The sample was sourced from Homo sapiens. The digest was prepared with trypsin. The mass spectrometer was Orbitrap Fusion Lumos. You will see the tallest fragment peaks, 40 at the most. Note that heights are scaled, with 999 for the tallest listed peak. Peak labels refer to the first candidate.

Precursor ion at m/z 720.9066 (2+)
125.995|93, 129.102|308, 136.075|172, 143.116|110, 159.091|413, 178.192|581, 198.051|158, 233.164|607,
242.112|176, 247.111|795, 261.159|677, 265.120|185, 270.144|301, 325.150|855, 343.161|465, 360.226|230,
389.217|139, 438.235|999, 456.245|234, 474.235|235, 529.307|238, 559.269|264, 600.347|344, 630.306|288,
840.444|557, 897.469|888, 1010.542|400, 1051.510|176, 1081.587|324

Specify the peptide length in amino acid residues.
Its length is 14 residues.

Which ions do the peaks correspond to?
897.469  y9
261.159  b2
233.164  a2
840.444  y8
1010.542  y10
1081.587  y11
129.102  y1-H2O
630.306  y6
559.269  y5
360.226  b3

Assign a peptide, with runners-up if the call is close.
1) LFVALGPIAGPEEK, 99%

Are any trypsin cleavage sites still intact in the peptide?
Count: 0.

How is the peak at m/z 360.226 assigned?
The annotation at m/z 360.226 is b3, which stands for the first 3 residues (LFV), charge 1+.

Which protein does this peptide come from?
FAST kinase domain-containing protein 1, mitochondrial (FASTKD1, Q53R41), residues 309 to 322.